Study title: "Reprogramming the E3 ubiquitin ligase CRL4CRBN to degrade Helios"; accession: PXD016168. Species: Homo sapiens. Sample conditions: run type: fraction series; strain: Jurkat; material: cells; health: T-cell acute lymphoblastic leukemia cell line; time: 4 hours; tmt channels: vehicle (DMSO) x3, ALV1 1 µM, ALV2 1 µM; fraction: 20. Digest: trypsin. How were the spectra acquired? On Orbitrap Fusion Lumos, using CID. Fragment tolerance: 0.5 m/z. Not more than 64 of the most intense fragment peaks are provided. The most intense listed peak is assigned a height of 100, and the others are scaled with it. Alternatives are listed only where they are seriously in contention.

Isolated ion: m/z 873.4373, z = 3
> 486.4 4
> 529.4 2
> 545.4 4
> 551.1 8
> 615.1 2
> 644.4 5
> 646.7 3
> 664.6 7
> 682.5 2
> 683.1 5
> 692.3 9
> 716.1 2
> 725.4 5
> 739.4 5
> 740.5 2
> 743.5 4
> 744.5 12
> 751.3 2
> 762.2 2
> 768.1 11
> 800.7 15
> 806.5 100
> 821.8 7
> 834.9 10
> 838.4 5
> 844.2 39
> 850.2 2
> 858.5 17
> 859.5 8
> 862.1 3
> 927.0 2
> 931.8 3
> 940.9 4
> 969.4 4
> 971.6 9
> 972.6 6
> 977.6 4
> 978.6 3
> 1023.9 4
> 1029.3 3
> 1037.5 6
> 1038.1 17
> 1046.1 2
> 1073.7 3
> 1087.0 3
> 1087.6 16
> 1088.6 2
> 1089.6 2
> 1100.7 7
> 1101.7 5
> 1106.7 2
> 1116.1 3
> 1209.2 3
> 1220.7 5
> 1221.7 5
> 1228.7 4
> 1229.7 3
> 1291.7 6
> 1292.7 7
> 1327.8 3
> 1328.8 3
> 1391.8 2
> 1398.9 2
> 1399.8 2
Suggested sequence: [TMT6plex]-LADDVDLEQVANETHGHVGADLA
Reliability: 0.99
Molecular formula: C108[13C]4H177N30[15N]O41
Calculated monoisotopic mass: 2617.2823 Da
Precursor mass error: +3.0 ppm
Cleavages seen: 17 of 22
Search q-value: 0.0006
From protein: Transitional endoplasmic reticulum ATPase (VCP, P55072)
Residues: 390-412
Measured neutral mass: 2617.290 Da
Cleavage: one end was not made by the enzyme
Order taken from the database: L1-D3, N12-E13, T14-H15, V18-G19
Marked peaks:
y6: 545.4
y7: 682.5
y8: 739.4
y10: 977.6
y12: 1220.7
y13: 1291.7
b3: 529.4
b4: 644.4
b5: 743.5
b6: 858.5
b7: 971.6
b8: 1100.7
b9: 1228.7
b10: 1327.8
b11: 1398.9
b17³⁺: 692.3
b19³⁺: 744.5
b20³⁺: 768.1
b21³⁺: 806.5
b22³⁺: 844.2
y8 iso1: 740.5
b6 iso1: 859.5
b7 iso1: 972.6
y10 iso1: 978.6
b8 iso1: 1101.7
y12 iso1: 1221.7
b9 iso1: 1229.7
b10 iso1: 1328.8
b11 iso1: 1399.8